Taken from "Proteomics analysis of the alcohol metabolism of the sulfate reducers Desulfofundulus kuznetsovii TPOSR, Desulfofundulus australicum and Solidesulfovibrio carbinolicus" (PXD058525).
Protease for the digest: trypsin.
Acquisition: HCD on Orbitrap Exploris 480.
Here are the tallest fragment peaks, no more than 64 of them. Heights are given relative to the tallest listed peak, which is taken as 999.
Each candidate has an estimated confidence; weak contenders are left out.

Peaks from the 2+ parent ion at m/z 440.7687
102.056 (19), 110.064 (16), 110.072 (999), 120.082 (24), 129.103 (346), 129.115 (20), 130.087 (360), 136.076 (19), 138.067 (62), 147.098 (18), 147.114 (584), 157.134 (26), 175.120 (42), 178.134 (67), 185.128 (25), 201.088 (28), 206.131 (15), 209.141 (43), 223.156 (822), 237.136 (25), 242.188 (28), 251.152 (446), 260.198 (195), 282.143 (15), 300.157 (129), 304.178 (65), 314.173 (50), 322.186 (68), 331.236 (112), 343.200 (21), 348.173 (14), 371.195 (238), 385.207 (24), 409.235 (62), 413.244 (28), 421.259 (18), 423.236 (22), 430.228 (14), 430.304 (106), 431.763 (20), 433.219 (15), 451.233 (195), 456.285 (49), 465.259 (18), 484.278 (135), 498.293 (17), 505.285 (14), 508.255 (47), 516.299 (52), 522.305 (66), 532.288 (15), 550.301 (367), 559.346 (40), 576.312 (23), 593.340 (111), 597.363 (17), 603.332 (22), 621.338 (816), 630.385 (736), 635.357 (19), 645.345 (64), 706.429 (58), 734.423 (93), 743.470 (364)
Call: HIAEVAIK (prob. 99%)
Calculated mass: 879.5178 Da
Bonds covered: 7 of 7
Protein: Nucleotide sugar dehydrogenase (C3Y92_04080, A0A4V0YQI9)
Marked peaks: 110.072 imm(H) | 223.156 a2 | 621.338 b6 | 630.385 y6 | 147.114 y1 | 251.152 b2 | 550.301 b5 | 743.470 y7 | 130.087 y1-NH3 | 129.103 y1-H2O | 371.195 internal-AEVA | 260.198 y2 | 451.233 b4 | 300.157 internal-AEV | 331.236 y3 | 593.340 a6 | 430.304 y4 | 734.423 b7 | 322.186 b3 | 522.305 a5 | 304.178 b3-H2O | 706.429 a7 | 314.173 internal-IAE | 559.346 y5 | 201.088 internal-AE | 242.188 y2-H2O | 413.244 internal-IAEV | 157.134 internal-IA-CO | 185.128 internal-IA | 423.236 a4 | 603.332 b6-H2O | 431.763 precursor-H2O^2+ | 102.056 imm(E) | 433.219 b4-H2O | 532.288 b5-H2O